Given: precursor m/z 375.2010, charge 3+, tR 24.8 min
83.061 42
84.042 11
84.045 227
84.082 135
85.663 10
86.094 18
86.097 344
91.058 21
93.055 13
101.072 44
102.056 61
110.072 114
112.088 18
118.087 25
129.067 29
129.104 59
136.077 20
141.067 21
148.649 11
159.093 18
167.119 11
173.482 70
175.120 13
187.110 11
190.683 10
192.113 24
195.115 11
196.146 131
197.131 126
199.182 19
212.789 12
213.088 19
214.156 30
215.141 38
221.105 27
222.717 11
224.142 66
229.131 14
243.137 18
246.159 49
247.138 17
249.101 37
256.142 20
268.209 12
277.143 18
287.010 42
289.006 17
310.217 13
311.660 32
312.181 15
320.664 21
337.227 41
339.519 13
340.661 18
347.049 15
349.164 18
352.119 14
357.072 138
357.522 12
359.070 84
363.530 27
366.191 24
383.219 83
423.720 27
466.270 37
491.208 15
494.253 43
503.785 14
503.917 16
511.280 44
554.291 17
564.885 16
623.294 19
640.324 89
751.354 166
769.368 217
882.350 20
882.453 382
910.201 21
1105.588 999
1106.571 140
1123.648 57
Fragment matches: Imm-E-H2O = 84.045 | Imm-L/I = 86.097 | a1 = 101.072 | Imm-E = 102.056 | Imm-H = 110.072 | Imm-R-NH3 = 112.088 | y3++ = 192.113 | a2 = 214.156 | b2-H2O = 224.142 | y2-NH3 = 229.131 | y2 = 246.159 | y4++ = 256.142 | y5-H2O++ = 311.660 | y5++ = 320.664 | b3-H2O = 337.227 | y3-NH3 = 366.191 | y3 = 383.219 | b4-H2O = 466.270 | y4-NH3 = 494.253 | y4 = 511.280 | y5-NH3 = 623.294 | y5 = 640.324 | y6-H2O = 751.354 | y6 = 769.368 | y7 = 882.453
Call: QLLEEQHRA (99%)
PTMs: none
Chemical formula: C47H78N16O16
Calculated mass: 1122.5782 Da
Mass error: +2.7 ppm
Intensity explained: 44%
Bonds covered: 6 of 8
From protein: Plectin (PLEC, Q15149)
Protein's organism: Homo sapiens
Precursor neutral mass: 1122.581 Da

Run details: Sample organism: Homo sapiens. Sample details: run type: fraction series; strain: SK-N-MC expressing HLA-A*02:01; material: cells; health: Ewing sarcoma; treatment: untreated; extract: HLA class I peptides (bb7.2 immunoprecipitation); fraction: 2. Sample preparation did not include digestion with a protease. MS/MS acquired on Orbitrap Fusion.